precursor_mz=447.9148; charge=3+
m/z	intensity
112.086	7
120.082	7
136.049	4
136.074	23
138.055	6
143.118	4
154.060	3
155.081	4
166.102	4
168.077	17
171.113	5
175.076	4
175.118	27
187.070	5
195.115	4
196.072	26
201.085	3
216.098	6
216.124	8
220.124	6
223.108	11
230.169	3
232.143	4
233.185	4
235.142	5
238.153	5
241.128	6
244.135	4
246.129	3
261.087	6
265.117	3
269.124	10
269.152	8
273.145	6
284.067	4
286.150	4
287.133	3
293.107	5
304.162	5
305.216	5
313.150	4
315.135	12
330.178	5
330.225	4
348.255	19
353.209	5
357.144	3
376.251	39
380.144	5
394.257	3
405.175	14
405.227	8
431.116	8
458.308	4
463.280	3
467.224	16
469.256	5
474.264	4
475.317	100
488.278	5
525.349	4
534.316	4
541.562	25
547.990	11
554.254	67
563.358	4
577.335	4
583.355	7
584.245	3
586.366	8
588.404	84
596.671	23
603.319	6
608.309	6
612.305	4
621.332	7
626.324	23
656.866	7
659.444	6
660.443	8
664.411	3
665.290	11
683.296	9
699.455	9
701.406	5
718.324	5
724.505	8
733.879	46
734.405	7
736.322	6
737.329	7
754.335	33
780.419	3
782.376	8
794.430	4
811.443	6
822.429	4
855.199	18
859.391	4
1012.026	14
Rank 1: [+304.2071]-AVLAESYER
ID confidence: confident, 99%
Close rivals: none
Modifications: a TMTpro tag on the N-terminus; Calculated mass: 1340.7261 Da; Error: -2.6 ppm; Intensity explained: 44%; Bonds covered: 8 of 8; From protein: Cytoplasmic aconitate hydratase (ACO1, P21399); Position in protein: 794-802; Organism: Homo sapiens; Stretches of unproven order: none
Assigned peaks: imm. R-NH3 = 112.086 | imm. Y = 136.074 | y1 = 175.118 | int(AE) = 201.085 | y2-H2O = 286.150 | y2-NH3 = 287.133 | y2 = 304.162 | intact tag = 305.216 | a1 = 348.255 | b1 = 376.251 | int(ESY) = 380.144 | y3 = 467.224 | b2 = 475.317 | y4 = 554.254 | b3 = 588.404 | b4 = 659.444 | y5-H2O = 665.290 | y5 = 683.296 | y6-H2O = 736.322 | y6 = 754.335

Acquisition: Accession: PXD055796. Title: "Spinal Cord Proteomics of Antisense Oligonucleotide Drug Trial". Sample species: Homo sapiens. Sample details: run type: fraction series; material: spinal cord tissue; extract: high-pH reversed-phase peptide fraction; fraction: 60. The protein sample was treated with trypsin for digestion. Instrument used: Orbitrap Astral. Fragmentation used: HCD.